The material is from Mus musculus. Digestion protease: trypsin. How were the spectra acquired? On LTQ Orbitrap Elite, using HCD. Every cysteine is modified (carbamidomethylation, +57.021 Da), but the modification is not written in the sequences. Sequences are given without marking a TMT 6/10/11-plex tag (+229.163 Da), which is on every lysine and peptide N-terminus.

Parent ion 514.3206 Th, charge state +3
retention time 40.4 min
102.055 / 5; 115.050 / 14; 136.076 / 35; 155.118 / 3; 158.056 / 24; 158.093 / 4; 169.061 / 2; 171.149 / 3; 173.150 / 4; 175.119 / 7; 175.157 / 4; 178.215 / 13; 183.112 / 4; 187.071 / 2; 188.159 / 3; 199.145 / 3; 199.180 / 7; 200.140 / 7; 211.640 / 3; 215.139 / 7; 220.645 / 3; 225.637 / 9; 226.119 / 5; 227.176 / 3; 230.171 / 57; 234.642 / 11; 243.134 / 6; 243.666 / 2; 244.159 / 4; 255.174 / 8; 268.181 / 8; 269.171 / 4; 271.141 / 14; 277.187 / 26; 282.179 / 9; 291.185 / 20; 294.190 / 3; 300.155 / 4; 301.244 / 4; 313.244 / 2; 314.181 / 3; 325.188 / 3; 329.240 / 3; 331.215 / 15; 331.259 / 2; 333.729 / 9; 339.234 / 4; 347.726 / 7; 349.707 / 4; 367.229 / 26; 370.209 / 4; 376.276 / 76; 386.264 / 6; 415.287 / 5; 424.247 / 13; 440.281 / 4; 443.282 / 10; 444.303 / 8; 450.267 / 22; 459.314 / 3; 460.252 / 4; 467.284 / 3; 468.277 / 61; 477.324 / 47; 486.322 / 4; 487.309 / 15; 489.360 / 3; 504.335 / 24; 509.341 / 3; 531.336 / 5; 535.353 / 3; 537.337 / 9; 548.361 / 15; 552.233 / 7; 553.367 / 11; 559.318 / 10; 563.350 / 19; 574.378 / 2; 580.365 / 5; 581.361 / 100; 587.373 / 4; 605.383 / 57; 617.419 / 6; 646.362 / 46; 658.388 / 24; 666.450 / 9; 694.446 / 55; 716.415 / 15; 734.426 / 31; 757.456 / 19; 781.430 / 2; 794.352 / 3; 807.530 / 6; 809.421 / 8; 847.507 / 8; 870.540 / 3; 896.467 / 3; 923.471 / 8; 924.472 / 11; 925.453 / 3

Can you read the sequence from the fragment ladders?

For the precursor at m/z 514.3206 in charge state 3+, the neutral mass is 1539.940 Da.

We read the y series from the C-terminus, starting from water plus a proton (19.018):
y1 376.276: +357.258 = K(+229.16)
y2 477.324: +101.048 = T
y3 548.361: +71.037 = A
y4 605.383: +57.022 = G
y5 734.426: +129.043 = E
y6 847.507: +113.081 = L/I
From the last y ion up to MH+: 693.44 = a stretch of undetermined residues

b fragments, read from the N-terminus, starting with one proton (1.007):
b1 367.229: +366.222 = H with the terminal +229.16
b2 468.277: +101.048 = T
b3 581.361: +113.084 = L/I
b4 694.446: +113.085 = L/I
b5 807.530: +113.084 = L/I

The spectrum is assigned to HTLIIEGATK, calculated mass 1539.939 Da. Telling L from I takes more than these masses.

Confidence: firm, 99%
Peak assignments:
imm(E): 102.06
EG-H2O internal: 169.06
EG internal: 187.07
LI-CO internal: 199.18
TL internal: 215.14
b2-H2O(2+): 225.64
LI internal: 227.18
whole tag: 230.17
b2(2+): 234.64
IE internal: 243.13
b3-H2O(2+): 282.18
b3(2+): 291.19
y4-H2O(2+): 294.19
IEG internal: 300.16
a1: 339.23
b4(2+): 347.73
b1: 367.23
y1: 376.28
a2: 440.28
b2-H2O: 450.27
y2-H2O: 459.31
b2: 468.28
y2: 477.32
y3-NH3: 531.34
y3: 548.36
a3: 553.37
b3-H2O: 563.35
b3: 581.36
y4-H2O: 587.37
y4: 605.38
a4: 666.45
b4: 694.45
y5-H2O: 716.42
y5: 734.43
b5: 807.53
y6: 847.51